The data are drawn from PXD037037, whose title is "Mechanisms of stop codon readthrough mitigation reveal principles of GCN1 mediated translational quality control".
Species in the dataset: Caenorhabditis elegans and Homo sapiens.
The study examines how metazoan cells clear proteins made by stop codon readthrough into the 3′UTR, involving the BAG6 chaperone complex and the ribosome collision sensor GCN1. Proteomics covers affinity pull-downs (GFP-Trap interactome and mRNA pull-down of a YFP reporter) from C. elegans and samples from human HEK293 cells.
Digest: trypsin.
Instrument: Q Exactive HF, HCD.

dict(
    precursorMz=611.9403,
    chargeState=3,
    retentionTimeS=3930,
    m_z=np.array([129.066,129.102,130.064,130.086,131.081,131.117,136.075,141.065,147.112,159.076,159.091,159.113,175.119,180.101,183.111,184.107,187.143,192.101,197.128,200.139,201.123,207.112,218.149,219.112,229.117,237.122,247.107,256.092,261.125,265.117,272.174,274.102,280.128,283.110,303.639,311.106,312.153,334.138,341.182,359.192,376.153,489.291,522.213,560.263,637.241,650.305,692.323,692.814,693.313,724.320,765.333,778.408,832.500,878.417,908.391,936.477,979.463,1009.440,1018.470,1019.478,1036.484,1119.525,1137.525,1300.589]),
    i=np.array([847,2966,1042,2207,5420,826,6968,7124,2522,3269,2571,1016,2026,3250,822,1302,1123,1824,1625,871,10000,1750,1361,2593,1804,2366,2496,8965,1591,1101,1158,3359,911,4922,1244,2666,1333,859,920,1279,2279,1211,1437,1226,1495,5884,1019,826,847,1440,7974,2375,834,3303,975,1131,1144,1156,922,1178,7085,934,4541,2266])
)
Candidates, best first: {"GTDIM[+15.9949]YTGTLDC[+57.0215]WR[+0.9840]K": "moderate"}
Fragment ions: y1-H2O 129.102 | y1-NH3 130.086 | a2 131.081 | imm(Y) 136.075 | b2-H2O 141.065 | y1 147.112 | b2 159.076 | imm(W) 159.091 | internal DI-CO 201.123 | internal DI 229.117 | internal YT-CO 237.122 | internal YT-H2O 247.107 | b3-H2O 256.092 | internal IM[+15.9949] 261.125 | internal YT 265.117 | b3 274.102 | internal M[+15.9949]Y-CO 283.110 | internal M[+15.9949]Y 311.106 | internal DIM[+15.9949] 376.153 | y9-H2O++ 560.263 | y4 650.305 | y11-CH4SO++ 692.323 | y11++ 724.320 | y5 765.333 | y6 878.417 | y7 979.463 | y8-H2O 1018.470 | y8-H2O iso1 1019.478 | y8 1036.484 | y9-H2O 1119.525 | y9 1137.525 | y10 1300.589